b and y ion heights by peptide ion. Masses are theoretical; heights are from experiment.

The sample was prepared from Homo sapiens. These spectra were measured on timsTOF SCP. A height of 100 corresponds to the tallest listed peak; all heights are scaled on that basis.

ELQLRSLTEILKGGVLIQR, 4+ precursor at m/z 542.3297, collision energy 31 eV
416.26[59%] (y3)
435.78[100%] (y8++)
492.32[23%] (y9++)
529.35[57%] (y4)
613.39[88%] (y11++)
628.41[80%] (y5)
742.46[59%] (y7)
870.55[97%] (y8)
941.54[55%] (b8)
983.64[59%] (y9)

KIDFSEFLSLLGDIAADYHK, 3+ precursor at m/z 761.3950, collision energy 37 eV
633.30[27%] (y5)
704.34[54%] (y6)
733.38[100%] (b13++)
817.42[57%] (y7)
867.42[65%] (b7)
932.45[78%] (y8)
989.47[49%] (y9)
1068.54[11%] (b19++)
1180.62[82%] (b10)

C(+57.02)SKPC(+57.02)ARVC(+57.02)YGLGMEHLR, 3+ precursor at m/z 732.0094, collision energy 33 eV
376.16[63%] (b3)
425.26[90%] (y3)
560.25[75%] (b9++)
726.83[12%] (b12++)
742.37[67%] (y6)
855.45[86%] (y7)
909.93[100%] (y15++)